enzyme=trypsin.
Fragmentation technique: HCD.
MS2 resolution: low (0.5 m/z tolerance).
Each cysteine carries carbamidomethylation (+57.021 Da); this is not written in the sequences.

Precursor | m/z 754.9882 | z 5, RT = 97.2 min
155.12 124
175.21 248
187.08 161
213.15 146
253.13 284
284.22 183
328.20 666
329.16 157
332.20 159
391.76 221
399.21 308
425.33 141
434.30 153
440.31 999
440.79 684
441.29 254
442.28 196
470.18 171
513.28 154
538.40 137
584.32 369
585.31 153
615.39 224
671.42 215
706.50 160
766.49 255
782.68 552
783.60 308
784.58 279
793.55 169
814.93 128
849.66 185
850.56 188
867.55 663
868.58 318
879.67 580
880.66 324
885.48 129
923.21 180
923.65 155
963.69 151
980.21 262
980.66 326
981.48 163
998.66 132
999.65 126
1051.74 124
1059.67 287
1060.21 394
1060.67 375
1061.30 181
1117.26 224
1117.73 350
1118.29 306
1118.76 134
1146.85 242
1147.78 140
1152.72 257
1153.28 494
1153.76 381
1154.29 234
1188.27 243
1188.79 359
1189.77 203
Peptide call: DHPYASLTLPDDAAADCLFLRPGQPGLPPFLLHR (firm)
Modifications: only the fixed ones; Chemical formula: C172H260N46O48S; Calculated mass: 3769.9039 Da; Bonds covered: 18 of 33; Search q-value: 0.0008; Measured neutral mass: 3769.905 Da; Cleavage: one end was not made by the enzyme; Residues the ladder does not order: D1-H2, P3-Y4, L7-T8, P10-A13, C17-L18, L20-Q24, P25-L27, P29-F30, L32-H33
Identified fragments: y1+ (175.21) | y3+ (425.33) | y4+ (538.40) | y6+ (782.68) | y7+ (879.67) | y7++ (440.31) | y10+ (1146.85) | y15++ (849.66) | y16++ (923.21) | y18++ (1059.67) | y19++ (1117.26) | y20++ (1152.72) | y21++ (1188.27) | b2+ (253.13) | b4+ (513.28) | b5+ (584.32) | b6+ (671.42) | b8+ (885.48) | b9+ (998.66) | b3-H2O+ (332.20) | b7-H2O+ (766.49) | b8-H2O+ (867.55) | b9-H2O+ (980.66) | b5+ 13C (585.31) | y6+ 13C (783.60) | b8-H2O+ 13C (868.58) | y7+ 13C (880.66) | b9-H2O+ 13C (981.48) | y10+ 13C (1147.78)